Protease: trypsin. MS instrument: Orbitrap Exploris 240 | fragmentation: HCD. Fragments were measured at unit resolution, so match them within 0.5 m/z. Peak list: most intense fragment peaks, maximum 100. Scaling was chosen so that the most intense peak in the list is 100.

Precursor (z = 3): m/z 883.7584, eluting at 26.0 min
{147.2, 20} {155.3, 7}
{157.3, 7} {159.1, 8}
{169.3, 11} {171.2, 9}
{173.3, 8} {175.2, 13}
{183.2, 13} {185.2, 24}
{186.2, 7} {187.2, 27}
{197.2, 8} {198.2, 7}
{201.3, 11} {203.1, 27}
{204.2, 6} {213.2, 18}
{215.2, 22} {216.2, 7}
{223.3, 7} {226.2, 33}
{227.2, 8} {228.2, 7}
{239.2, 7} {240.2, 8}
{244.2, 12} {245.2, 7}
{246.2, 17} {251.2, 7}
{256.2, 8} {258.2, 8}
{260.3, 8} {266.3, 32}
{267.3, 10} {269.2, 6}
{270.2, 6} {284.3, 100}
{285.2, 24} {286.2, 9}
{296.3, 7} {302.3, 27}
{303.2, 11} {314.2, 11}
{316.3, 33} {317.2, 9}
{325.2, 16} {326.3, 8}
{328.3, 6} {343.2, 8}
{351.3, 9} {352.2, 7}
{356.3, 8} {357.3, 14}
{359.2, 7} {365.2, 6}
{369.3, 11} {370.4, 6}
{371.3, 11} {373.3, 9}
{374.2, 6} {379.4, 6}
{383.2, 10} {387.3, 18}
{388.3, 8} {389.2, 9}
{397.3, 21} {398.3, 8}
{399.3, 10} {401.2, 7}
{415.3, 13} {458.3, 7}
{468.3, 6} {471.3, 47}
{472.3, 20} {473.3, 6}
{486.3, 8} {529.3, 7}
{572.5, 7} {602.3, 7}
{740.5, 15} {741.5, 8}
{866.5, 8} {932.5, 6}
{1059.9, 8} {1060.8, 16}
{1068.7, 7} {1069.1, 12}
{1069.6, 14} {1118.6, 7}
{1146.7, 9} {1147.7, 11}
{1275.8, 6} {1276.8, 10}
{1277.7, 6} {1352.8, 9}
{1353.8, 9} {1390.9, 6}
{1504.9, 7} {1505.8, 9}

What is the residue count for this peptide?
24 residues in total.

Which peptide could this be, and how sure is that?
LSTLVGTDDNENDESYRPATPQVK
Estimated confidence: 99%

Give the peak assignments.
147.2 [y1]; 173.3 [a2]; 183.2 [b2-H2O]; 201.3 [b2]; 246.2 [y2]; 284.3 [b3-H2O]; 302.3 [b3]; 356.3 [y3-H2O]; 357.3 [y3-NH3]; 387.3 [a4]; 397.3 [b4-H2O]; 415.3 [b4]; 471.3 [y4]; 472.3 [y4+i]; 572.5 [y5]; 740.5 [y7]; 741.5 [y7+i]; 1068.7 [y19²⁺]; 1146.7 [y10]; 1275.8 [y11]; 1390.9 [y12]; 1504.9 [y13]

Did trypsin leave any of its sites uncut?
No.